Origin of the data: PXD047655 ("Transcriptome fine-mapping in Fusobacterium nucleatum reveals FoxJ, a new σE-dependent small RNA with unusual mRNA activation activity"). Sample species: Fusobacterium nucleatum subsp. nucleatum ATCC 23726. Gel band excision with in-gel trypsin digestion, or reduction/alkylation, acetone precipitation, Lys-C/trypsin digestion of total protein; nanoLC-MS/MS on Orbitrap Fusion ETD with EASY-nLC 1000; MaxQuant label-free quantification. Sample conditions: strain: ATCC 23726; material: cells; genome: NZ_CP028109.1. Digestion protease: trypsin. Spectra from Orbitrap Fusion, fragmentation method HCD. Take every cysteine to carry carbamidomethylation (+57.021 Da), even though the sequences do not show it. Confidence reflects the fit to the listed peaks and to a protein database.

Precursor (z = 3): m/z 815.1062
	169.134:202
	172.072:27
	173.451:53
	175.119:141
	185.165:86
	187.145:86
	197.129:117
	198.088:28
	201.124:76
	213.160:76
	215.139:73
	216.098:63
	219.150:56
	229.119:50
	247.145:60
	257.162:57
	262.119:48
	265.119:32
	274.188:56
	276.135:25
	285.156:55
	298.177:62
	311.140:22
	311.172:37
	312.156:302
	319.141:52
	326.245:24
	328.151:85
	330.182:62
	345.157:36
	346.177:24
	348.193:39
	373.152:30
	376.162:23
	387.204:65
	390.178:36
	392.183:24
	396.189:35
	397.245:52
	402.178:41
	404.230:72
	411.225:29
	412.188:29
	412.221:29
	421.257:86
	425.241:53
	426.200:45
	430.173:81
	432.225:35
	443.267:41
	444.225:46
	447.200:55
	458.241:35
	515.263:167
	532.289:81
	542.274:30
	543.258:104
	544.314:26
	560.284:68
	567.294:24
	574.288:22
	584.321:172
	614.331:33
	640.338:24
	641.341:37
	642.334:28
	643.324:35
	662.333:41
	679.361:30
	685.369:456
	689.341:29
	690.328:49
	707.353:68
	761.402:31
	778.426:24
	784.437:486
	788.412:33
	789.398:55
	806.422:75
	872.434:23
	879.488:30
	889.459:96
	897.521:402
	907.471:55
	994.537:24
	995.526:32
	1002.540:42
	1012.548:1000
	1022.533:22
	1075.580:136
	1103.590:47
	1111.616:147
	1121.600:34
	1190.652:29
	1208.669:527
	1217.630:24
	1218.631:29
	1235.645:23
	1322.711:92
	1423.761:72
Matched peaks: 175.119 y1; 274.188 y2; 421.257 y3; 584.321 y4; 685.369 y5; 784.437 y6; 897.521 y7; 1012.548 y8; 1111.616 y9; 1208.669 y10; 1322.711 y11; 1423.761 y12; 276.135 b3; 390.178 b4; 447.200 b5; 560.284 b6; 707.353 b7; 806.422 b8; 907.471 b9; 1121.600 b11; 1235.645 b12; 257.162 y2-NH3; 404.230 y3-NH3; 567.294 y4-NH3; 994.537 y8-H2O; 995.526 y8-NH3; 1190.652 y10-H2O; 1075.580 y19-H2O 2+; 373.152 b4-NH3; 430.173 b5-NH3; 542.274 b6-H2O; 543.258 b6-NH3; 689.341 b7-H2O; 690.328 b7-NH3; 788.412 b8-H2O; 789.398 b8-NH3; 889.459 b9-H2O; 1002.540 b10-H2O; 1103.590 b11-H2O; 1217.630 b12-H2O; 532.289 a6; 679.361 a7; 778.426 a8; 169.134 int. PV-CO; 172.072 int. NG; 185.165 int. IV-CO; 187.145 int. TI-CO; 197.129 int. PV; 198.088 int. TN-H2O; 201.124 int. VT; 213.160 int. IV; 215.139 int. TI; 216.098 int. TN; 219.150 int. FV-CO; 229.119 int. DI; 247.145 int. FV; 262.119 int. FN; 265.119 int. TY; 285.156 int. NGI; 311.140 int. YF; 311.172 int. NPV; 312.156 int. PVD; 319.141 int. GFN; 330.182 int. FVT-H2O; 348.193 int. FVT; 376.162 int. GFNG; 412.188 int. TYF; 412.221 int. TNPV; 425.241 int. PVDI; 426.200 int. NPVD; 432.225 int. FNGI; 1218.631 b12-H2O isotope
Peptide call: AGFNGIFVTITNPVDIVTYFVR
Chance of being right: 0.99
Formula: C116H175N27O31
Calculated mass: 2442.2947 Da
Precursor mass error: +0.8 ppm
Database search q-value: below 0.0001
Source protein: L-lactate dehydrogenase (ldh, Q8RED8)
Location: 110-131
Measured neutral mass: 2442.297 Da
Residues whose order the peaks leave open: A1-F3